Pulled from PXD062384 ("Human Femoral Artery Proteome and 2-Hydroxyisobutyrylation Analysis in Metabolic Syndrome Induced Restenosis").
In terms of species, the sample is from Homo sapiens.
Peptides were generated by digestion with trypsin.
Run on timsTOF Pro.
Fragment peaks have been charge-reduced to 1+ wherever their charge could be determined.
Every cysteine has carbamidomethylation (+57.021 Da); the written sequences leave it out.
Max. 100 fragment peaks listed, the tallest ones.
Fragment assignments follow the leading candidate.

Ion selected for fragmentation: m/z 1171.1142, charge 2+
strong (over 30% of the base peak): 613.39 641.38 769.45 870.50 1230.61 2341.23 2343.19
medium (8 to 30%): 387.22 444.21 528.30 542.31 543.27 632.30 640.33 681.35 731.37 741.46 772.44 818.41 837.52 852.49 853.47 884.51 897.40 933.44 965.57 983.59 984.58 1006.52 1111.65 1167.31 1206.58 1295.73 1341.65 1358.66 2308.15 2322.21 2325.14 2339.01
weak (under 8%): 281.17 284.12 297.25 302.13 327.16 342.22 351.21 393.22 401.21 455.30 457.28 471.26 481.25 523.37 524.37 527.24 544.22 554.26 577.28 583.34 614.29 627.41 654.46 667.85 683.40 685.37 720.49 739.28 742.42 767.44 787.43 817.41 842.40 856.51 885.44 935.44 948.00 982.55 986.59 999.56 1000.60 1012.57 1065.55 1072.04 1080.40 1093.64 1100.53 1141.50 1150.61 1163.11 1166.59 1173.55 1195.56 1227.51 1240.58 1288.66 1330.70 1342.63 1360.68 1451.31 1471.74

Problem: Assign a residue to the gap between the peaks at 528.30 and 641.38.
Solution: gap=113.08; residue=leucine or isoleucine (L/I); residue mass=113.08

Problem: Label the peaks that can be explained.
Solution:
| m/z | ion |
|---|---|
| 632.30 | y6 |
| 731.37 | y7 |
| 818.41 | y8 |
| 933.44 | y9 |
| 1230.61 | y12 |
| 1358.66 | y13 |
| 1471.74 | y14 |
| 528.30 | b5 |
| 641.38 | b6 |
| 769.45 | b7 |
| 870.50 | b8 |
| 983.59 | b9 |
| 1111.65 | b10 |
| 1295.73 | b12 |
| 614.29 | y6-H2O |
| 1341.65 | y13-NH3 |
| 842.40 | y16-NH3++ |
| 852.49 | b8-H2O |
| 853.47 | b8-NH3 |
| 965.57 | b9-H2O |
| 1093.64 | b10-H2O |
| 2341.23 | prec |
| 444.21 | SDIQ internal |

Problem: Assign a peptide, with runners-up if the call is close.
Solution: LLVSDIQTIQPSLN(deam)SVNEGGQK
Confidence: 99%

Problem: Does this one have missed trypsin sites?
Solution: No.

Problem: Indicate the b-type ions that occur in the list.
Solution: b5, b6, b7, b8, b9, b10 and b12.

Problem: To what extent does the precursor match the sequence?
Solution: m/z calculated: 1171.1159. Resulting error: -1.5 ppm.

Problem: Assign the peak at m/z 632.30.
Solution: m/z 632.30 is due to y6, that is, the last 6 residues (NEGGQK), charge 1+.